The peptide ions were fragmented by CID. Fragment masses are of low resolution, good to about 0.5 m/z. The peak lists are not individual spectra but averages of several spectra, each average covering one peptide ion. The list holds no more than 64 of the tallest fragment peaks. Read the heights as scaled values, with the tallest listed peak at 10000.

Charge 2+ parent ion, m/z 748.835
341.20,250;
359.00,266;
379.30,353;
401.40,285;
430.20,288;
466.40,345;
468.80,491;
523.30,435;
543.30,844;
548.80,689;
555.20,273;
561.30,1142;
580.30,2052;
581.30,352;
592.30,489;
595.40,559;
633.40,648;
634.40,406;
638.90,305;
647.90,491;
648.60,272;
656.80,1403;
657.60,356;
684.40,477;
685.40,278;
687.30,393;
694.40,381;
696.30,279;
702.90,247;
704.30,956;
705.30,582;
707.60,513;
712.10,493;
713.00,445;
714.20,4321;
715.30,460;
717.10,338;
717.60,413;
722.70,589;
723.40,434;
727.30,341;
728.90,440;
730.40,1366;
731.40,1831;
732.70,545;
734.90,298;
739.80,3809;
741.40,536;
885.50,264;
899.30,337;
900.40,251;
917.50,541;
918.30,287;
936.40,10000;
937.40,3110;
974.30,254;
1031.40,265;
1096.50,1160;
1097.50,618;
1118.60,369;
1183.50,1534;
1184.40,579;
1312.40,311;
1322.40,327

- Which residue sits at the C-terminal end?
  The residue is arginine (R).

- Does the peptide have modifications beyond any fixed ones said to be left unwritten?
  Modified: yes (carbamidomethylation on C5 and carbamidomethylation on C8).

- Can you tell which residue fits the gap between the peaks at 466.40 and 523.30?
  The observed gap, 56.90, agrees with the residue mass of glycine (G), 57.02.

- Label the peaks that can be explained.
  y(3)+ at 379.30; y(4)+ at 466.40; y(5)+ at 523.30; y(6)+ at 580.30; y(9)+ at 936.40; y(9)++ at 468.80; y(10)+ at 1096.50; y(10)++ at 548.80; y(11)+ at 1183.50; y(11)++ at 592.30; y(12)++ at 656.80; b(5)+ at 561.30; b(8)+ at 917.50; b(10)+ at 1031.40; b(11)+ at 1118.60; y(7)-NH3+ at 723.40; y(13)-H2O++ at 704.30; b(5)-H2O+ at 543.30; b(8)-H2O+ at 899.30; precursor-H2O++ at 739.80; y(6)+ 13C at 581.30; y(9)+ 13C at 937.40; y(10)+ 13C at 1097.50; y(11)+ 13C at 1184.40

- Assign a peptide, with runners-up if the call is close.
    AIESC(cam)PVC(cam)GGSGFR | secure, 99%

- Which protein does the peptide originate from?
  DnaJ-related protein spj1 (spj1, O94625), residues 168 to 181.

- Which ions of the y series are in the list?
  y3, y4, y5, y6, y9, y10, y11 and y12.

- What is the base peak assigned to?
  What appears at m/z 936.40 is y(9)+, namely the last 9 residues (PVCGGSGFR), charge 1+.

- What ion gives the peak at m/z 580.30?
  m/z 580.30, ion y(6)+, the last 6 residues (GGSGFR), charge 1+.